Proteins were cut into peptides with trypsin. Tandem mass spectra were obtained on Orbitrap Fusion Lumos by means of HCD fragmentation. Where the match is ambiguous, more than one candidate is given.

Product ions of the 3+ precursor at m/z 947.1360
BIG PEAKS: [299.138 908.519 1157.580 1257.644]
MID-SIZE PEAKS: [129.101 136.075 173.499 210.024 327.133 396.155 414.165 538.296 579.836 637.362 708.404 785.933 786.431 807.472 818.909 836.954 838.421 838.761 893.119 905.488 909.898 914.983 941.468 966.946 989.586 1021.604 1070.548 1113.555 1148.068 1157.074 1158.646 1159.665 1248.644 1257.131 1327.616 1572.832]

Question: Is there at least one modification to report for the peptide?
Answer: No modification to report.

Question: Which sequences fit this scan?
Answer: YYSISSSQDHTPSEVHLTVAVVTYR
How sure: 99%

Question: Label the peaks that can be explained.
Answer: 908.519 = y_8; 1157.580 = y_21++ isotope; 299.138 = a_2; 1257.644 = y_23++ isotope; 1021.604 = y_9; 136.075 = imm(Y); 414.165 = b_3; 1157.074 = y_21++; 396.155 = b_3-H2O; 838.761 = y_23+++ isotope; 708.404 = y_6; 807.472 = y_7; 786.431 = y_14++ isotope; 941.468 = parent-NH3+++; 909.898 = b_16++; 327.133 = b_2; 1158.646 = y_10; 838.421 = y_23+++; 785.933 = y_14++; 1257.131 = y_23++; 579.836 = y_10++; 1113.555 = y_20++; 1148.068 = y_21-H2O++; 637.362 = y_5; 538.296 = y_4